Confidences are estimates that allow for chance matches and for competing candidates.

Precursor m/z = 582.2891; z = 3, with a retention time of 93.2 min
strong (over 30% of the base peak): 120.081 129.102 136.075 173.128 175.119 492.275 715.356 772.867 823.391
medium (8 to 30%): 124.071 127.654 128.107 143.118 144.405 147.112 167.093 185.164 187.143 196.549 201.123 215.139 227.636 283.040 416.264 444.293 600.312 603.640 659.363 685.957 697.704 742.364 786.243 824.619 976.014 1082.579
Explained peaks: immonium F (120.081), a2 (173.128), y1 (175.119), b2 (201.123), y8(2+) (492.275), y10(2+) (600.312), y12(2+) (715.356), b13(2+) (742.364), y13(2+) (772.867), y14(2+) (823.391)
First choice: VTDTETDRLSAFFSR - 0.99
Monoisotopic mass: 1743.8428 Da
Precursor error: +1.5 ppm
Matched intensity: 43%
Taxon: Sparus aurata
Residues the ladder does not order: T4-E5, T6-D7, R8-F13

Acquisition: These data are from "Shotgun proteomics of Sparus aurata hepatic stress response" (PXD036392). The sample was taken from Sparus aurata. Sample details: material: liver; trial: overcrowding; time: 54 days. The peptides come from proteins digested with trypsin. Spectrometer: Q Exactive.